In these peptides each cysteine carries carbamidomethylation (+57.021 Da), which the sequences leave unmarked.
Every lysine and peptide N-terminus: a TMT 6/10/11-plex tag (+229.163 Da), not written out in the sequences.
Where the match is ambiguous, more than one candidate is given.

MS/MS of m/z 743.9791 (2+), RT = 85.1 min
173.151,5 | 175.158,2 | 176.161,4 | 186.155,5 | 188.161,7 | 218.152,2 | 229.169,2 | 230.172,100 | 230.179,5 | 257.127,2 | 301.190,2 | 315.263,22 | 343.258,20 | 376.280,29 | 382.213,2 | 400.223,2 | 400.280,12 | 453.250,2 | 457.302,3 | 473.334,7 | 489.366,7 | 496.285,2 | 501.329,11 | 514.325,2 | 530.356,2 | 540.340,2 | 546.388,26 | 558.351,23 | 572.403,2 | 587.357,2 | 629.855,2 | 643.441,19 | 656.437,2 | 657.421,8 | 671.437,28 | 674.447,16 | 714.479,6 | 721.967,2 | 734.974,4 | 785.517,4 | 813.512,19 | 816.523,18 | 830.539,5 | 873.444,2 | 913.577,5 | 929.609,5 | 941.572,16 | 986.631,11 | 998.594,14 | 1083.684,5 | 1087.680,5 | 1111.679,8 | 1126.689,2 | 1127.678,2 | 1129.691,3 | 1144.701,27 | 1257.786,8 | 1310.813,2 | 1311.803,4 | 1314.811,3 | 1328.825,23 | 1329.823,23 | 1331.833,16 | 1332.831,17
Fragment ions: y1 +K = 376.28 | y2 +L = 489.37 | y3 +G = 546.39 | y4 +Q = 674.45 | y6 +AA = 816.52 | y7 +L = 929.61 | y8 +G = 986.63 | y9 +T = 1087.68 | y10 +G = 1144.70 | b1 +I = 343.26 | b2 +G = 400.28 | b3 +T = 501.33 | b4 +G = 558.35 | b5 +L = 671.44 | b7 +AA = 813.51 | b8 +Q = 941.57 | b9 +G = 998.59 | b10 +L = 1111.68 | y4-H2O = 656.44 | y4-NH3 = 657.42 | y10-H2O = 1126.69 | y10-NH3 = 1127.68 | b4-H2O = 540.34 | a1 = 315.26 | a3 = 473.33 | a4 = 530.36 | a5 = 643.44 | a7 = 785.52 | a8 = 913.58 | a10 = 1083.68 | precursor-H2O²⁺ = 734.97 | AQG internal = 257.13 | whole tag = 230.17
Possible peptides:
  IGTGLAAQGLK | firm
Elemental formula: C61[13C]8H121N15[15N]2O18 | Calculated mass: 1485.9285 Da | Cleavages seen: 9 of 10 | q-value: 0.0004 | Protein: Septum site-determining protein MinD (Dhaf_4346, B8FUT1) | Species: Desulfitobacterium hafniense | Neutral mass: 1485.944 Da | Peptide ends: one end was not made by the enzyme | Order not fixed by the main ion series: none

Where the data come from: The sample was sourced from Desulfitobacterium hafniense DCB-2. Experimental condition: strain: DCB-2; material: cells; extract: OFF-Gel peptide fraction; fraction: 12. Protein cleavage by trypsin. Acquisition: HCD on Orbitrap Fusion Lumos.